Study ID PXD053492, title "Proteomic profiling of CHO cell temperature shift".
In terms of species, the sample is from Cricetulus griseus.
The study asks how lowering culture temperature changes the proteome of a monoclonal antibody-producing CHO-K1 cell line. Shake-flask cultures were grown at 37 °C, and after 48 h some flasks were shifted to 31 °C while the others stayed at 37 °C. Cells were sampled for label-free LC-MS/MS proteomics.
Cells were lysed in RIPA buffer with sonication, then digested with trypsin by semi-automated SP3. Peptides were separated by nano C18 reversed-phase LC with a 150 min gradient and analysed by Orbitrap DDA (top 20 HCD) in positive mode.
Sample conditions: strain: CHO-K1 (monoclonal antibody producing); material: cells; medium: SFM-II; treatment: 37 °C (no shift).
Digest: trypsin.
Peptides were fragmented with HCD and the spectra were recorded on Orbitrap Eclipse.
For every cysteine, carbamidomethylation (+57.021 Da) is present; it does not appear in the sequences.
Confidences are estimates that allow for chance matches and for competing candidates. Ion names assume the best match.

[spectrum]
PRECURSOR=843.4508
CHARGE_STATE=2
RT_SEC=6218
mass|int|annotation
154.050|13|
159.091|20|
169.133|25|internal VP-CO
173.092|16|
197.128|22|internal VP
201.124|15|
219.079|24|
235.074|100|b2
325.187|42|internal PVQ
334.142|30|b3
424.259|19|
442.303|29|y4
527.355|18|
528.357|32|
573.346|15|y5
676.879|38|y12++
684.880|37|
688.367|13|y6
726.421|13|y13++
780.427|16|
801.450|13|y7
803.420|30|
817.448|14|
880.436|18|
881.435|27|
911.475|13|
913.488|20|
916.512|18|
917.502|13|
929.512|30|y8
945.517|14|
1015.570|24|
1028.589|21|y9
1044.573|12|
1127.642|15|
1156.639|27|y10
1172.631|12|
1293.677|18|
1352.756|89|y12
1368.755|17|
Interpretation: SM(+15.99)VPVQVQLDMPVVK
Match confidence: 0.99
Also possible: none
Elemental formula: C74H128N18O22S2
Theoretical neutral mass: 1684.8892 Da
Error: -1.3 ppm
Share of listed intensity explained: 52%
Backbone bonds with an ion: 9 of 14
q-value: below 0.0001
Precursor neutral mass: 1684.887 Da
Residues the ladder does not order: S1-M2, P4-V5, P12-K15